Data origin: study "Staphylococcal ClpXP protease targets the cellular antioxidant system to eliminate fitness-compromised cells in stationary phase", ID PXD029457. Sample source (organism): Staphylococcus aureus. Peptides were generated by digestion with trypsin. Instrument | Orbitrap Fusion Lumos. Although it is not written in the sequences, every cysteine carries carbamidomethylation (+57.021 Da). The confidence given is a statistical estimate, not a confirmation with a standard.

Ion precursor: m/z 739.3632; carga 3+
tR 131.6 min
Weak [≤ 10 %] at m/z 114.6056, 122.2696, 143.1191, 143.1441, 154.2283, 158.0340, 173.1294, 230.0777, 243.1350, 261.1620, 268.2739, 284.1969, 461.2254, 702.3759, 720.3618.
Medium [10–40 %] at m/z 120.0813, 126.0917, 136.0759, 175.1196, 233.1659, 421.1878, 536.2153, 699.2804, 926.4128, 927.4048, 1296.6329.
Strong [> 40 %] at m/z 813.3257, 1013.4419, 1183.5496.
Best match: FLQSMIEALK(+42.01)SLNYDMDR
Conf.: probable
PTMs: acetylation on K10
Chemical formula: C97H154N24O31S2
Mass error: +1.1 ppm
Share of listed intensity explained: 86%
Peak assignments:
* 120.08 = immonium F
* 126.09 = immonium K(ac)-NH3
* 136.08 = immonium Y
* 143.12 = immonium K(ac)
* 175.12 = y1
* 233.17 = a2
* 243.14 = IE internal
* 261.16 = b2
* 284.20 = LK(+42.01) internal
* 421.19 = y3
* 536.22 = y4
* 699.28 = y5
* 813.33 = y6
* 926.41 = y7
* 1013.44 = y8
* 1183.55 = y9
* 1296.63 = y10